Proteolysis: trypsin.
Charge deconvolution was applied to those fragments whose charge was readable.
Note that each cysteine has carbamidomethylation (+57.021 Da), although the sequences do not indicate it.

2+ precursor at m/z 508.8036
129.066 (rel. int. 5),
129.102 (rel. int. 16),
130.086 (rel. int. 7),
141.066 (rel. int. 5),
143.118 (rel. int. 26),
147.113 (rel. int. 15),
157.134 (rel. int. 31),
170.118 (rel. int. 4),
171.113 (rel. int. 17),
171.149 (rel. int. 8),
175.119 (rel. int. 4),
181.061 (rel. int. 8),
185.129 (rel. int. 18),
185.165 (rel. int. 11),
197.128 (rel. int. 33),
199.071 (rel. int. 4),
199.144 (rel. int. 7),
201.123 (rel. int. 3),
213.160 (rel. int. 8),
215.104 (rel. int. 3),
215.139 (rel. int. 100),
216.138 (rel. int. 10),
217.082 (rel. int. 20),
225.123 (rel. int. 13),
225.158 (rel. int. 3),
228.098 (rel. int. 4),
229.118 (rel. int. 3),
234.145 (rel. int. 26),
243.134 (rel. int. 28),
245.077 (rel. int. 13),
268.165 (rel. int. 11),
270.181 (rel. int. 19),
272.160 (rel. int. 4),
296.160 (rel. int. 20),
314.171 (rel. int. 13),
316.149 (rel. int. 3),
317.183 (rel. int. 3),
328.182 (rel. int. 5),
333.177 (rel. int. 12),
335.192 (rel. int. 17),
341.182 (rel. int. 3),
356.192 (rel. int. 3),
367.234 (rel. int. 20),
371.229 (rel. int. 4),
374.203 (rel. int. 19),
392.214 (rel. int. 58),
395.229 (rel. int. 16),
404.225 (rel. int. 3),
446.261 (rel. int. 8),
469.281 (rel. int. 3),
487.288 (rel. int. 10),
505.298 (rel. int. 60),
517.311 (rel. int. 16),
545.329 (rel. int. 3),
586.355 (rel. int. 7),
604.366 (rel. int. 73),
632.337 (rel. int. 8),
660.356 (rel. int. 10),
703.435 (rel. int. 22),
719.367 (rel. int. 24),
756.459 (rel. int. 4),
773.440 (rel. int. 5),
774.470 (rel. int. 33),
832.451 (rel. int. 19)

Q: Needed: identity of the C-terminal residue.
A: That is lysine (K).

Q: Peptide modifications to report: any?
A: Nope.

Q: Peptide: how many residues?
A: Peptide length = 10 residues.

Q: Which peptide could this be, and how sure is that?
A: ELAVVIGTSK
Assignment confidence: high, 99%

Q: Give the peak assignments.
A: 147.113 y1, 234.145 y2, 335.192 y3, 392.214 y4, 505.298 y5, 604.366 y6, 703.435 y7, 774.470 y8, 243.134 b2, 314.171 b3, 129.102 y1-H2O, 130.086 y1-NH3, 317.183 y3-H2O, 374.203 y4-H2O, 487.288 y5-H2O, 586.355 y6-H2O, 756.459 y8-H2O, 225.123 b2-H2O, 296.160 b3-H2O, 395.229 b4-H2O, 215.139 a2, 143.118 int(AV-CO), 157.134 int(LA-CO), 171.113 int(AV), 171.149 int(VV-CO), 185.129 int(LA), 185.165 int(VI-CO), 199.144 int(VV), 213.160 int(VI), 270.181 int(AVV), 272.160 int(IGT), 371.229 int(VIGT)